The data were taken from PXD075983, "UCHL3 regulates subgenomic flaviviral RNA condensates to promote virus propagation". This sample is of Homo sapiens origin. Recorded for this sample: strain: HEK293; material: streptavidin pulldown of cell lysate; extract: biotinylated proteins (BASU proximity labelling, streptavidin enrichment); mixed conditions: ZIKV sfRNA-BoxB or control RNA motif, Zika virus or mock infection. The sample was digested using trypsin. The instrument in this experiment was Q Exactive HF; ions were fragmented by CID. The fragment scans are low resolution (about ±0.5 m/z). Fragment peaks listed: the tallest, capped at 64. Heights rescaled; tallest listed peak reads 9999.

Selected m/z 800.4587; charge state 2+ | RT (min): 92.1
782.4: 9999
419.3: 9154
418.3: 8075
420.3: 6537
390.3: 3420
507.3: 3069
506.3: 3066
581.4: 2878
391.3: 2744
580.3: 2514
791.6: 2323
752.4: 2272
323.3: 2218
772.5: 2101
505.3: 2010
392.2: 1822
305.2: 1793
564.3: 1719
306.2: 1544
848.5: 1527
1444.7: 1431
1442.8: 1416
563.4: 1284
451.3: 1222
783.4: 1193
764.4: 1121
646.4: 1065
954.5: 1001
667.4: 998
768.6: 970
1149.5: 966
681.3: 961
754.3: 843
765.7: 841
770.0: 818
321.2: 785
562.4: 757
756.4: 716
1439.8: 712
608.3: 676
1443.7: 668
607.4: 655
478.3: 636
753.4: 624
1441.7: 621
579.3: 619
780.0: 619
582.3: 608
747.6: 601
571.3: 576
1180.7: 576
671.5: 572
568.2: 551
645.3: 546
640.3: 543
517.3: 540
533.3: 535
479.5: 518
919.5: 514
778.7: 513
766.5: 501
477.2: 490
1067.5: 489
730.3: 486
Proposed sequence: (tmtpro)-DLISDATEK(tmtpro), probability 0.99
Molecular formula: C57[13C]14H120N12[15N]4O24 | Monoisotopic mass: 1598.9012 Da | Precursor mass error: +1.0 ppm | Matched intensity: 19% | Source protein: Centrosome-associated protein 350 (CEP350, Q5VT06) | Precursor neutral mass: 1598.903 Da | Order not shown by the fragments: S4-D5
Explained peaks:
- y1, 451.3
- a2, 505.3
- b2, 533.3
- y2-H2O, 562.4
- y2, 580.3
- b3, 646.4
- y3, 681.3
- y4, 752.4
- y4 iso1, 753.4
- p-H2O++, 791.6
- b5, 848.5
- b6, 919.5
- y6, 954.5
- y7, 1067.5
- b8, 1149.5
- y8, 1180.7